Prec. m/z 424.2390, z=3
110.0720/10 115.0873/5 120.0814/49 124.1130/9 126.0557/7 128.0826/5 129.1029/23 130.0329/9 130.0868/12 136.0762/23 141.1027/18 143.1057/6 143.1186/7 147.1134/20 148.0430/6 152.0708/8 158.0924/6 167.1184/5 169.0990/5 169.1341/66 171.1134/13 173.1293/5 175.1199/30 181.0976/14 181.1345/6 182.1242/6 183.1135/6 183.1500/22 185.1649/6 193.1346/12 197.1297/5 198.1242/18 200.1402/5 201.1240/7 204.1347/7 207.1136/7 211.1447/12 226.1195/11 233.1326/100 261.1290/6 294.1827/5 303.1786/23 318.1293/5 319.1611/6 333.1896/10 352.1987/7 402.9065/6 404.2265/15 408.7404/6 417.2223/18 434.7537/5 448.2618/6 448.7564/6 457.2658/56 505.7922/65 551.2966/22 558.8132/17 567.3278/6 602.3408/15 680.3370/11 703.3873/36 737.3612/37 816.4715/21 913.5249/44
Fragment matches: a2 233.1326 | y8 2+ 505.7922 | y7 2+ 457.2658 | y7 913.5249 | y5 703.3873 | y1 175.1199 | y2 303.1786 | LP-CO internal 183.1500 | y6 816.4715 | y3 417.2223 | y4 602.3408 | LP internal 211.1447 | y5 2+ 352.1987 | y6 2+ 408.7404 | y7-H2O 2+ 448.2618 | b2 261.1290 | y1-NH3 158.0924 | prec-CH4SO 3+ 402.9065 | y7-NH3 2+ 448.7564 | b2-CH4SO 197.1297 | b3-CH4SO 294.1827
Candidates, best first:
* M[+15.9949]LPPLTK[+57.0215]NQR [0.90]
Modified residues: oxidation on M1 and carbamidomethylation on K7 | Formula: C54H95N17O16S | Monoisotopic mass: 1269.6863 Da | Error: +6.9 ppm | Cleavages seen: 8 of 9 | Organism: Homo sapiens | Order taken from the database: M1-L2

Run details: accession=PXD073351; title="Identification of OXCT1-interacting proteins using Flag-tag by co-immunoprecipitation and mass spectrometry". This sample is of Homo sapiens origin. The sample: strain: Huh7; material: cells; extract: Flag immunoprecipitate, in-gel trypsin digest. Protein digestion was performed with trypsin. Fragmentation by HCD; spectra measured on Q Exactive HF-X.